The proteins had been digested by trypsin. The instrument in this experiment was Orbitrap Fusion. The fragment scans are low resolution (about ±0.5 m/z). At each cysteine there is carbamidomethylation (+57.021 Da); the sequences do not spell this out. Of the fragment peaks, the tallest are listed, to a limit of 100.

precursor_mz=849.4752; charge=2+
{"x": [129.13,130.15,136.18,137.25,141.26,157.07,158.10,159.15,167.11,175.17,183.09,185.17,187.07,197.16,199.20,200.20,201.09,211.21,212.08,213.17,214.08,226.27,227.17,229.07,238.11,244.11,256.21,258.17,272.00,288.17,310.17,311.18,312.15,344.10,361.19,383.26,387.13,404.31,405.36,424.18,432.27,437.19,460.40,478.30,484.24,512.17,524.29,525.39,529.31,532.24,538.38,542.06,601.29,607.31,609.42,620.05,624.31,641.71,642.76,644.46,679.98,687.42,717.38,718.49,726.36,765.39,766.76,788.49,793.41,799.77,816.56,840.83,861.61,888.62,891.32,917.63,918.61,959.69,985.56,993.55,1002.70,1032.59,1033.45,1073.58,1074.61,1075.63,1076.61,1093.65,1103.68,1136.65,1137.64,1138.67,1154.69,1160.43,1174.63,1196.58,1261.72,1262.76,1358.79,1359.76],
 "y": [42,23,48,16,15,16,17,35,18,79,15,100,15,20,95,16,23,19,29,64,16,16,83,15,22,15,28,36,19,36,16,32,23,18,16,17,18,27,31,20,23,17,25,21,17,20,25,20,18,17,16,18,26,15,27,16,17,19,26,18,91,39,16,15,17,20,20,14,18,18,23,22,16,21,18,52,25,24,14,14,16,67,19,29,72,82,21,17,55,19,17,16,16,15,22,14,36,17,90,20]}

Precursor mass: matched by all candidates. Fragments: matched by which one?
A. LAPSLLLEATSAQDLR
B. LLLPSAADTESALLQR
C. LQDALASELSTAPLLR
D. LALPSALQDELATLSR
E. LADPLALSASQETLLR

LLLPSAADTESALLQR, listed as B. Matches (b and y ions) = 6 for A, 15 for B, 3 for C, 4 for D and 6 for E.

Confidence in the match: confident
Peaks accounted for:
* 175.17 = y1+
* 529.31 = y4+
* 687.42 = y6+
* 816.56 = y7+
* 917.63 = y8+
* 1032.59 = y9+
* 1103.68 = y10+
* 1174.63 = y11+
* 1261.72 = y12+
* 1358.79 = y13+
* 679.98 = y13++
* 227.17 = b2+
* 524.29 = b5+
* 993.55 = b10-H2O+
* 199.20 = a2+
* 840.83 = precursor-H2O++
* 918.61 = y8+ 13C
* 1033.45 = y9+ 13C
* 1262.76 = y12+ 13C
* 1359.76 = y13+ 13C